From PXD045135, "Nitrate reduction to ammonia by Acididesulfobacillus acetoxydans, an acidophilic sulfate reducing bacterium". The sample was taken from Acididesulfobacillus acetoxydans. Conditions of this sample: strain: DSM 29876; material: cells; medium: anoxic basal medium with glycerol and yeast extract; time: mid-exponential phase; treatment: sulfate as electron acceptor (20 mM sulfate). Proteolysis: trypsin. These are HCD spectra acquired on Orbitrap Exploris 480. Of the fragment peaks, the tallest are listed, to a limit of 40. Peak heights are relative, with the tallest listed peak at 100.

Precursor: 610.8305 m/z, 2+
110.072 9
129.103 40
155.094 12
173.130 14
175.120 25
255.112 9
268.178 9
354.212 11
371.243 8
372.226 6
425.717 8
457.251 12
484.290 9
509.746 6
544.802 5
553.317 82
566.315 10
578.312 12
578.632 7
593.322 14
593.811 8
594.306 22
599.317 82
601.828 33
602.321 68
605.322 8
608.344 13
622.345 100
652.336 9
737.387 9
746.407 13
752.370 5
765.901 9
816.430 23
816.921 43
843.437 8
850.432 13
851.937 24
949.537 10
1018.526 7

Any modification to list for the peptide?
No modification to report.

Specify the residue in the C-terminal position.
R, arginine.

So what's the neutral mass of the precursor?
Evaluating 2 × (m/z − 1.00728) gives 1219.646 Da.

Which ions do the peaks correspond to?
Imm-H at 110.072; y1 at 175.120; b2-NH3 at 255.112; y3-NH3 at 354.212; y3 at 371.243; b7^2+ at 425.717; b4 at 484.290; y9-NH3^2+ at 544.802; y9^2+ at 553.317; b5 at 599.317; p-H2O^2+ at 601.828; p-NH3^2+ at 602.321; y5-NH3 at 605.322; y5 at 622.345; y8 at 949.537

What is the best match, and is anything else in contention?
- DRVLDHNPVR (confidence 99%)

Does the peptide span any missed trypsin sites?
n = 1; after R2.

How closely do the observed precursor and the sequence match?
The error is +3.5 ppm relative to the theoretical m/z of 610.8284.